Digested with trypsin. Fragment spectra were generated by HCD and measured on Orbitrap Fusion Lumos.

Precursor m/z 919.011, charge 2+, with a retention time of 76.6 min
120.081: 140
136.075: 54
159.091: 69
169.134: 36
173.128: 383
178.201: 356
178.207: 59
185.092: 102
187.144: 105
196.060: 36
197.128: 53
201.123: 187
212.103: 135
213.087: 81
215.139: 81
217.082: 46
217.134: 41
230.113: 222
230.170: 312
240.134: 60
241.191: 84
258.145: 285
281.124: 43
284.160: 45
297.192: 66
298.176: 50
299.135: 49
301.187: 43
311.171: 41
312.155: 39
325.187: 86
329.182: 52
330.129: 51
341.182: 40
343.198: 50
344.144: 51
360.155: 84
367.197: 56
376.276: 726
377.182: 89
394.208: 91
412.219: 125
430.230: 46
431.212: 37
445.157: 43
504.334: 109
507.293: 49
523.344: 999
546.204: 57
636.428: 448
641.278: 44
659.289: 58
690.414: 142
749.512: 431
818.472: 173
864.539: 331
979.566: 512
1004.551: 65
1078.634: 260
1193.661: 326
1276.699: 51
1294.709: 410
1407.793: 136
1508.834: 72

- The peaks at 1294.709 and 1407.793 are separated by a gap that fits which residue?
  The peaks are 113.084 apart, matching leucine or isoleucine (L/I) with residue mass 113.084.

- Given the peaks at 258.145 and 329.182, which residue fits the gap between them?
  That is a gap of 71.037, so it matches alanine (A) (residue mass 71.037).

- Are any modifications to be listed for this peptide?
  Yes. Modification list: a TMT 6/10/11-plex tag on K15.

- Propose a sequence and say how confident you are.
  SIGATLTDVDDLIFK[TMT6plex]
P(correct): 0.99

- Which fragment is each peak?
  m/z 376.276: y1
m/z 523.344: y2
m/z 636.428: y3
m/z 749.512: y4
m/z 864.539: y5
m/z 979.566: y6
m/z 1078.634: y7
m/z 1193.661: y8
m/z 1294.709: y9
m/z 1407.793: y10
m/z 1508.834: y11
m/z 201.123: b2
m/z 258.145: b3
m/z 329.182: b4
m/z 430.230: b5
m/z 1276.699: y9-H2O
m/z 240.134: b3-H2O
m/z 311.171: b4-H2O
m/z 412.219: b5-H2O
m/z 173.128: a2
m/z 301.187: a4
m/z 187.144: internal-TL-CO
m/z 197.128: internal-TL-H2O
m/z 212.103: internal-GAT-H2O
m/z 215.139: internal-TL
m/z 217.082: internal-TD
m/z 230.113: internal-GAT
m/z 330.129: internal-DVD
m/z 343.198: internal-IGAT
m/z 344.144: internal-DDL
m/z 431.212: internal-TLTD
m/z 445.157: internal-DVDD
m/z 120.081: Imm-F
m/z 230.170: tag ion

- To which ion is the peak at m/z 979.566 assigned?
  The peak at m/z 979.566 is y6: the last 6 residues (DDLIFK), charge 1+.

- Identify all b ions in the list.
  b2, b3, b4 and b5.

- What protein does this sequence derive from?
  Intermembrane lipid transfer protein VPS13C (Vps13c, Q8BX70), residues 3362 to 3376.